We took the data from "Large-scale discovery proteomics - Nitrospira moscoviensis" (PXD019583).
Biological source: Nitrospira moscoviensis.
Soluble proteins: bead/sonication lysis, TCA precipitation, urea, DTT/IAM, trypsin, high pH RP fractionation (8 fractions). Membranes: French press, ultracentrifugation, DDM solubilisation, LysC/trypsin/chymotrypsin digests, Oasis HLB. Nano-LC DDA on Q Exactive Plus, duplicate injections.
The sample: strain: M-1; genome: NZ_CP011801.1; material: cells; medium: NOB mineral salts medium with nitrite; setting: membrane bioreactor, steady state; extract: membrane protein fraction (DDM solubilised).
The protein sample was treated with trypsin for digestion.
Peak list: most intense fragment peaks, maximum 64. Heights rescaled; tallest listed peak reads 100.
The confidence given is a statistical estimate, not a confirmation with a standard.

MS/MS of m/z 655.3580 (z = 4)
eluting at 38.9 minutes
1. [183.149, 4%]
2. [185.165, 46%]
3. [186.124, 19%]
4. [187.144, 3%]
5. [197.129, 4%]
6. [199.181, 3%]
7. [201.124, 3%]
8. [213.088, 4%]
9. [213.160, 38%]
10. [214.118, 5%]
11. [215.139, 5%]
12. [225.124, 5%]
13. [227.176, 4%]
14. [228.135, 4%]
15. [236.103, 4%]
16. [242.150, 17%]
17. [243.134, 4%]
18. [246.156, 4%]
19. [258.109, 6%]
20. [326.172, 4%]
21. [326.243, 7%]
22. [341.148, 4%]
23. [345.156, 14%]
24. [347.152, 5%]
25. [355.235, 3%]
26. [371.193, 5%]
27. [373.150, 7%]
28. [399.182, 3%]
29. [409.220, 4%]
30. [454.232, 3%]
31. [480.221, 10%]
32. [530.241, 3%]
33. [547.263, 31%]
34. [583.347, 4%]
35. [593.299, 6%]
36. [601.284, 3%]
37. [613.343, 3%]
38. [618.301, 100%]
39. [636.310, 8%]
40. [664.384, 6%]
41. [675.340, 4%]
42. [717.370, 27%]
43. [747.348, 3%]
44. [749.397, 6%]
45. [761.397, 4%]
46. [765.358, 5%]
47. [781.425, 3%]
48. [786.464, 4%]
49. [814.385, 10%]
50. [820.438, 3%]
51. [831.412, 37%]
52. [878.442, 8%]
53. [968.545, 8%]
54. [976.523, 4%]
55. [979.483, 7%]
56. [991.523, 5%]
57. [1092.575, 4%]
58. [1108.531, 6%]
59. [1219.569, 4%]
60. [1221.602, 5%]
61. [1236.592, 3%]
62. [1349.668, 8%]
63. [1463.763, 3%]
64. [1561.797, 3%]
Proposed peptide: no peptide assigned
Neutral mass: 2617.403 Da